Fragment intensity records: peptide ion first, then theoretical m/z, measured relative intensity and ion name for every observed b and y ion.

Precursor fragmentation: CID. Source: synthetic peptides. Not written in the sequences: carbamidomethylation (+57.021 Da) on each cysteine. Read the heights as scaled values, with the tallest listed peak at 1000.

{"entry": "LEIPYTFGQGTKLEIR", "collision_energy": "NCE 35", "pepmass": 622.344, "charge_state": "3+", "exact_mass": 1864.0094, "mz": [175.119, 209.126, 243.134, 265.668, 288.203, 356.218, 417.246, 453.271, 501.291, 530.330, 574.825, 616.334, 658.425, 668.351, 706.880, 724.893, 755.407, 759.472, 789.414, 811.949, 816.494, 864.450, 876.470, 921.472, 944.552, 1001.574, 1049.530, 1207.599, 1335.694], "rel_int": [1, 1, 140, 1, 6, 74, 2, 2, 7, 5, 9, 7, 2, 3, 17, 4, 1000, 2, 6, 328, 3, 2, 23, 1, 1, 1, 1, 1, 1], "annotation": ["y1", "y3(2+)", "b2", "y4(2+)", "y2", "b3", "y3", "b4", "y9(2+)", "y4", "y10(2+)", "b5", "y5", "b12(2+)", "y12(2+)", "b13(2+)", "y13(2+)", "y6", "b14(2+)", "y14(2+)", "y7", "b7", "y15(2+)", "b8", "y8", "y9", "b9", "b11", "b12"]}

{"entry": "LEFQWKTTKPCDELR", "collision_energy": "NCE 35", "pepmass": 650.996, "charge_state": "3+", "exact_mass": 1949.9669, "mz": [209.126, 243.134, 288.203, 346.655, 390.202, 395.182, 416.721, 417.246, 459.229, 467.245, 509.753, 518.261, 532.273, 560.277, 581.816, 624.324, 630.343, 692.303, 704.340, 710.358, 717.364, 767.872, 781.393, 789.356, 832.393, 832.435, 854.927, 888.935, 917.451, 919.449, 933.483, 1018.499, 1034.531, 1119.546, 1162.625, 1247.641, 1259.678, 1433.721, 1534.736], "rel_int": [1, 213, 309, 8, 98, 391, 14, 134, 160, 6, 43, 57, 72, 231, 45, 192, 65, 113, 100, 5, 512, 125, 193, 870, 280, 280, 1000, 24, 33, 139, 42, 37, 99, 35, 95, 5, 8, 2, 1], "annotation": ["y3(2+)", "b2", "y2", "y5(2+)", "b3", "y6(2+)", "b6(2+)", "y3", "y7(2+)", "b7(2+)", "y8(2+)", "b4", "y4", "y9(2+)", "b9(2+)", "y10(2+)", "b10(2+)", "y5", "b5", "b11(2+)", "y11(2+)", "b12(2+)", "y12(2+)", "y6", "b13(2+)", "b6", "y13(2+)", "b14(2+)", "y7", "y14(2+)", "b7", "y8", "b8", "y9", "b9", "y10", "b10", "y11", "b12"]}

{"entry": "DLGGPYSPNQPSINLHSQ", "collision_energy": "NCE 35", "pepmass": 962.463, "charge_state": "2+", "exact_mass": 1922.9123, "mz": [286.140, 343.161, 371.167, 440.214, 484.251, 512.265, 569.286, 598.294, 603.277, 617.812, 661.328, 690.309, 711.378, 787.362, 791.386, 798.410, 819.897, 845.913, 848.408, 889.429, 895.463, 901.405, 904.950, 1023.522, 1029.464, 1126.516, 1137.565, 1213.548, 1234.617, 1321.650, 1326.632, 1440.675, 1484.713, 1553.759, 1581.766, 1638.787, 1690.818, 1695.808, 1777.850], "rel_int": [1, 5, 42, 5, 30, 9, 5, 181, 99, 19, 41, 284, 35, 6, 379, 34, 265, 15, 474, 84, 1000, 81, 26, 117, 419, 13, 36, 18, 770, 338, 91, 21, 8, 25, 9, 1, 4, 3, 3], "annotation": ["b3", "b4", "y3", "b5", "y4", "y9(2+)", "y10(2+)", "y5", "b6", "y11(2+)", "y12(2+)", "b7", "y6", "b8", "y14(2+)", "y7", "y15(2+)", "b16(2+)", "y16(2+)", "b17(2+)", "y8", "b9", "y17(2+)", "y9", "b10", "b11", "y10", "b12", "y11", "y12", "b13", "b14", "y13", "b15", "y14", "y15", "b16", "y16", "b17"]}

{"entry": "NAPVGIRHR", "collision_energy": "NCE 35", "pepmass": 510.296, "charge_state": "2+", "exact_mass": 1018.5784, "mz": [175.119, 186.087, 283.140, 291.185, 312.178, 319.696, 369.230, 382.208, 417.756, 423.241, 439.230, 453.275, 468.279, 552.314, 581.363, 638.385, 708.415, 737.453, 834.506, 845.474, 905.543], "rel_int": [410, 54, 63, 12, 206, 38, 26, 30, 1000, 85, 59, 368, 79, 51, 32, 110, 242, 49, 121, 698, 12], "annotation": ["y1", "b2", "b3", "y4(2+)", "y2", "y5(2+)", "y6(2+)", "b4", "y7(2+)", "b8(2+)", "b5", "y8(2+)", "y3", "b6", "y4", "y5", "b7", "y6", "y7", "b8", "y8"]}

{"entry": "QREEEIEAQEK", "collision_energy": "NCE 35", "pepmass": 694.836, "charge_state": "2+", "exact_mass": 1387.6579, "mz": [276.155, 285.167, 302.650, 336.651, 359.193, 393.193, 404.214, 414.210, 457.714, 475.251, 493.233, 543.252, 557.262, 604.294, 621.784, 630.807, 672.295, 717.378, 785.379, 846.420, 914.421, 975.463, 985.458, 1104.505, 1113.517, 1242.560, 1260.607], "rel_int": [197, 44, 1, 6, 1, 9, 78, 55, 77, 892, 73, 190, 44, 385, 339, 58, 357, 328, 390, 257, 1000, 90, 466, 179, 530, 546, 78], "annotation": ["y2", "b2", "y5(2+)", "b5(2+)", "y6(2+)", "b6(2+)", "y3", "b3", "b7(2+)", "y4", "b8(2+)", "b4", "b9(2+)", "y5", "b10(2+)", "y10(2+)", "b5", "y6", "b6", "y7", "b7", "y8", "b8", "y9", "b9", "b10", "y10"]}

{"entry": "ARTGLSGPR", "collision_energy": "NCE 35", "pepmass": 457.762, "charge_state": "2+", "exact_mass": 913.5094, "mz": [175.119, 228.146, 250.153, 265.158, 272.172, 322.180, 329.193, 344.193, 386.215, 416.225, 422.243, 499.299, 529.309, 586.331, 643.352, 687.378, 740.405, 843.480], "rel_int": [547, 223, 37, 54, 562, 49, 500, 121, 311, 400, 519, 300, 270, 745, 657, 1000, 324, 11], "annotation": ["y1", "b2", "b5(2+)", "y5(2+)", "y2", "b7(2+)", "y3", "y7(2+)", "b4", "y4", "y8(2+)", "b5", "y5", "y6", "b7", "y7", "b8", "y8"]}

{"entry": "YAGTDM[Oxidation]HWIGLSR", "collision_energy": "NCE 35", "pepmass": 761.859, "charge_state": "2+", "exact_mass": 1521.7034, "mz": [235.108, 262.151, 292.129, 366.214, 375.235, 393.177, 396.653, 432.257, 434.743, 508.204, 508.261, 545.341, 546.234, 565.774, 616.298, 631.287, 644.809, 655.239, 674.803, 680.327, 731.420, 792.298, 868.479, 978.377, 1015.514, 1091.462, 1130.541, 1148.483, 1231.589, 1261.567, 1288.610, 1348.599, 1359.647], "rel_int": [33, 122, 10, 32, 76, 30, 3, 629, 48, 216, 216, 527, 154, 68, 153, 21, 1000, 43, 12, 305, 682, 147, 266, 270, 328, 361, 117, 61, 9, 159, 40, 46, 13], "annotation": ["b2", "y2", "b3", "y6(2+)", "y3", "b4", "b7(2+)", "y4", "y7(2+)", "b5", "y8(2+)", "y5", "b9(2+)", "y9(2+)", "y10(2+)", "b11(2+)", "y11(2+)", "b6", "b12(2+)", "y12(2+)", "y6", "b7", "y7", "b8", "y8", "b9", "y9", "b10", "y10", "b11", "y11", "b12", "y12"]}